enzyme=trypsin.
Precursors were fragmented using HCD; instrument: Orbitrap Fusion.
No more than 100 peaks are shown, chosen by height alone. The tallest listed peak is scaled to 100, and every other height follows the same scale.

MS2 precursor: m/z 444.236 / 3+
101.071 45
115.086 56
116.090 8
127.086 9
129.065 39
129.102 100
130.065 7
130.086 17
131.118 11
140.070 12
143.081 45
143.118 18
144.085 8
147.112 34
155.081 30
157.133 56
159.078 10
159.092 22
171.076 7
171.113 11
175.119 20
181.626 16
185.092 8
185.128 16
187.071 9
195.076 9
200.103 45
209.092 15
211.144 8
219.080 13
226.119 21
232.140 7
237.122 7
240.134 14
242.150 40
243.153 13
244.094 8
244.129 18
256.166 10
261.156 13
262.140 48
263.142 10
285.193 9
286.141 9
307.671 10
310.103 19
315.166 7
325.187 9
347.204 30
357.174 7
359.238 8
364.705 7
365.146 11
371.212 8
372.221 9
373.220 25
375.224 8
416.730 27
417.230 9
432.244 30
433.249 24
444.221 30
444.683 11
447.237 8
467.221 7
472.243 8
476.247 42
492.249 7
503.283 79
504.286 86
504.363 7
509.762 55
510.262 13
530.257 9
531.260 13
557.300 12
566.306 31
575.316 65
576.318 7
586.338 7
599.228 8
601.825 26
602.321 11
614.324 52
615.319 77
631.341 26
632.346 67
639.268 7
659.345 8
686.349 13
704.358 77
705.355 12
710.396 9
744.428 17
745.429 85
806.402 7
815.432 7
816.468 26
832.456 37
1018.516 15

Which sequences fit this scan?
GAALGEKEVEATR - 0.99

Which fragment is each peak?
y6 at 704.358, y5 at 575.316, y9++ at 509.762, a2 at 101.071, b3 at 200.103, y4 at 476.247, int. ALG at 242.150, b2 at 129.065, y7 at 832.456, y10++ at 566.306, y3 at 347.204, y7++ at 416.730, y11++ at 601.825, y1 at 175.119, y9 at 1018.516, int. ALG isotope at 243.153, y6-H2O at 686.349, y9++ isotope at 510.262, y6 isotope at 705.355, y5-H2O at 557.300, int. AAL at 256.166, y7++ isotope at 417.230, y8-H2O++ at 472.243, y5 isotope at 576.318, y7-NH3 at 815.432, int. GEK at 315.166